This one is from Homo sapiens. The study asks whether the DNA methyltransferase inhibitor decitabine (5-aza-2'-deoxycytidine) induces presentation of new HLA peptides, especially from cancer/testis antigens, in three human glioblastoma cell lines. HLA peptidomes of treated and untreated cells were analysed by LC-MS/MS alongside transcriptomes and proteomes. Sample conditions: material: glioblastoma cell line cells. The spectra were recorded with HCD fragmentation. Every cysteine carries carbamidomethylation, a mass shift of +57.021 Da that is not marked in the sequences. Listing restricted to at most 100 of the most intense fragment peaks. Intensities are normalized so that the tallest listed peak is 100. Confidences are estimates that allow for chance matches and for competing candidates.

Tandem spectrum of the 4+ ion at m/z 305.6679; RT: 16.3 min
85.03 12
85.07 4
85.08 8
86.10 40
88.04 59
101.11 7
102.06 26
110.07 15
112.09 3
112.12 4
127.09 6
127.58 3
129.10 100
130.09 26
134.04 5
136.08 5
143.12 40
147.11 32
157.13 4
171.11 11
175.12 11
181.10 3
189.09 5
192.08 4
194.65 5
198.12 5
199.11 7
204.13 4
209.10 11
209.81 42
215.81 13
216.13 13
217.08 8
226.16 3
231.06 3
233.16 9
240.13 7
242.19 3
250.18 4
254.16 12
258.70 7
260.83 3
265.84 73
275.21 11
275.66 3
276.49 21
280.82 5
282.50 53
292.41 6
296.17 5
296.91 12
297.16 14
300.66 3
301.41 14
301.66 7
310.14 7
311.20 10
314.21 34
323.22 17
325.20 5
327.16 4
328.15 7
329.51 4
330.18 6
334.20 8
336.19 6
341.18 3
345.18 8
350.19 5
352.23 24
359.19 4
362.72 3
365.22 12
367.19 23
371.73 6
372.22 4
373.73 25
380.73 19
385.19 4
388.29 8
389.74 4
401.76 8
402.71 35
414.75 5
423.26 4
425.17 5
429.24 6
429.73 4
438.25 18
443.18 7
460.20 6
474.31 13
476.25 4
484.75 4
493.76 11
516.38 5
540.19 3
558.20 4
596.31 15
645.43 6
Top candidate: KSEDDEKLKK
Conf.: high
Also possible: n/a
Calculated mass: 1218.6456 Da
Error: -2.5 ppm
Matched intensity: 45%
Taxon: Homo sapiens
Neutral mass: 1218.642 Da
Ion assignments:
129.10	y1-H2O
88.04	imm. D
86.10	imm. L/I
314.21	y5-H2O^2
147.11	y1
102.06	imm. E
130.09	y1-NH3
380.73	y6^2
438.25	y7^2
323.22	y5^2
301.41	prec-NH3^4
216.13	b2
215.81	y5^3
254.16	y6^3
275.21	y2
493.76	y8-H2O^2
345.18	b3
388.29	y3
101.11	a1
199.11	b2-NH3
258.70	y4^2
443.18	b4-NH3
301.66	prec-NH3^4 isotope
328.15	b3-NH3
460.20	b4
645.43	y5
429.24	y7-H2O^2
371.73	y6-H2O^2
194.65	y3^2
198.12	b2-H2O
516.38	y4
250.18	y4-NH3^2
327.16	b3-H2O
429.73	y7-NH3^2
558.20	b5-NH3